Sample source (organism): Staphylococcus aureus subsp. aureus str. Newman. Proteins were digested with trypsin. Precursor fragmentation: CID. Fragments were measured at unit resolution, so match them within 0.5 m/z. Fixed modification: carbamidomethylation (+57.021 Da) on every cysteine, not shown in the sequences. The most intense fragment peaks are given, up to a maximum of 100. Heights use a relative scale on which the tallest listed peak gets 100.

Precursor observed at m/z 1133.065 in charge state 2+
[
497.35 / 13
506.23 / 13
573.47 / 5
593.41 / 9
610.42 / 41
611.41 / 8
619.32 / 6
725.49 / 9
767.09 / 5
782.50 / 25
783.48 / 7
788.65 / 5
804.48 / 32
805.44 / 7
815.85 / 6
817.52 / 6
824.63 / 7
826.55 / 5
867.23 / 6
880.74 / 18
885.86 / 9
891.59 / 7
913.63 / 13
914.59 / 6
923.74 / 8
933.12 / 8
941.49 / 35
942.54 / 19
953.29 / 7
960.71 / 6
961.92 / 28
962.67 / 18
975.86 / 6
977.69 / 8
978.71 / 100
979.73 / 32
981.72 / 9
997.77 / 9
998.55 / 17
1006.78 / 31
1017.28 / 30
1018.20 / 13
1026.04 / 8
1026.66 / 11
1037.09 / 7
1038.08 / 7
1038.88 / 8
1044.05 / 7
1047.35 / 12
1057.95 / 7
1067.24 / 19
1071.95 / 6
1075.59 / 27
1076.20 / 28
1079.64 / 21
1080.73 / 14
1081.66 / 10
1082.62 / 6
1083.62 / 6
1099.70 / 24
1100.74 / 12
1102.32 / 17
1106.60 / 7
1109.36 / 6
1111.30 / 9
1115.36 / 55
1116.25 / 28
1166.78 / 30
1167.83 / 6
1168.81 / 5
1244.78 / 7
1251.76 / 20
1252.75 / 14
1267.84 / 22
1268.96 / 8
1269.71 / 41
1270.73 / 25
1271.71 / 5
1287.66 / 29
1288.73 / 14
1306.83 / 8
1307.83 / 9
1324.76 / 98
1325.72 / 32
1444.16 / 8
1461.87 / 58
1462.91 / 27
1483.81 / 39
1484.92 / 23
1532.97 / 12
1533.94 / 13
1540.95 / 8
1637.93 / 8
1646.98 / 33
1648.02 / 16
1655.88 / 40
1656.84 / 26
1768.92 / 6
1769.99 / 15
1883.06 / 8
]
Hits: {"DVQYLNAHGTSTPVGDLNEVK[Label:13C(6)15N(2)]": "secure, 99%"}
Share of listed intensity explained: 71%; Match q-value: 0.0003; Residues the ladder does not order: Q3-Y4, P13-V14, V20-K21
Assigned peaks: y9 = 978.71, y13 = 1324.76, y14 = 1461.87, y5 = 610.42, b12-H2O = 1269.71, b16 = 1655.88, b14 = 1483.81, b8 = 941.49, y16 = 1646.98, y9 13C = 979.73, b7 = 804.48, y13 13C = 1325.72, b19^2+ = 1006.78, y19-H2O^2+ = 1017.28, y11 = 1166.78, b12 = 1287.66, y14 13C = 1462.91, y20^2+ = 1075.59, b16 13C = 1656.84, b12-H2O 13C = 1270.73, y7 = 782.50, b10 = 1099.70, b14 13C = 1484.92, y12 = 1267.84, y10 = 1079.64, b8 13C = 942.54, y17^2+ = 880.74, b9 = 998.55, y16 13C = 1648.02, y10 13C = 1080.73, b12 13C = 1288.73, y15 13C = 1533.94, y4 = 497.35, a8 = 913.63, b4 = 506.23, b10 13C = 1100.74, y15 = 1532.97, y5-NH3 = 593.41, y6 = 725.49, y13-NH3 = 1307.83, y13-H2O = 1306.83, b16-H2O = 1637.93, b15 = 1540.95, b18 = 1883.06, y5 13C = 611.41, y12 13C = 1268.96, y19^2+ = 1026.04, y7 13C = 783.48, b7 13C = 805.44, b17 = 1768.92, y11 13C = 1167.83, y9-H2O = 960.71, b5 = 619.32, y15^2+ = 767.09